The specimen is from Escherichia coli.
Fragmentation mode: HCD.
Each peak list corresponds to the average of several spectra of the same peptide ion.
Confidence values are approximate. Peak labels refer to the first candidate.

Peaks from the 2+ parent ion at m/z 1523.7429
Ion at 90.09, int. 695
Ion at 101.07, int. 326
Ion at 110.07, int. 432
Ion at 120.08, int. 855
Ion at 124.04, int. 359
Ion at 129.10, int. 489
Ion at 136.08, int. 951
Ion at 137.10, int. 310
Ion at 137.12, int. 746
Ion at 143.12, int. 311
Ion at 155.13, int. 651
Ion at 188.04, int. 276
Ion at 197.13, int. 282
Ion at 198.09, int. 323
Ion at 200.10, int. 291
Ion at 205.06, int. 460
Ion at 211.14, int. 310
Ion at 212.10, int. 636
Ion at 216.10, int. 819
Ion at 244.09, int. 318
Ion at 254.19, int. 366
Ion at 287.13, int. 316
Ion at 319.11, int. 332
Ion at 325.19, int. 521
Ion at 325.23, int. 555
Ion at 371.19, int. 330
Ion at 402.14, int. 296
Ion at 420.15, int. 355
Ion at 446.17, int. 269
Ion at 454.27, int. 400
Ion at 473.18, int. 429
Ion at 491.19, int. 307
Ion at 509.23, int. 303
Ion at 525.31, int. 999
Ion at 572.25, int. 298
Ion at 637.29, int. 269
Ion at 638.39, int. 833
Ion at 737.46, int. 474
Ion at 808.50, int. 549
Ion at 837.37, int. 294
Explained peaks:
- 129.10: y1-H2O
- 136.08: immonium Y
Interpretation: M(+57.02)NTAVGDEGGYAPNLGSNAEALAVIAE(+57.02)AVK
P(correct): 0.10
Other possibilities: (+57.02)-M(+57.02)NTAVGDEGGYAPNLGSNAEALAVIAEAVK [0.05]; M(+57.02)NTAVGDEGGYAPNLGSNAE(+57.02)ALAVIAEAVK [0.05]; MNTAVGDEGGYAPNLGSNAE(+57.02)ALAVIAE(+57.02)AVK [0.05]; anything else [0.75]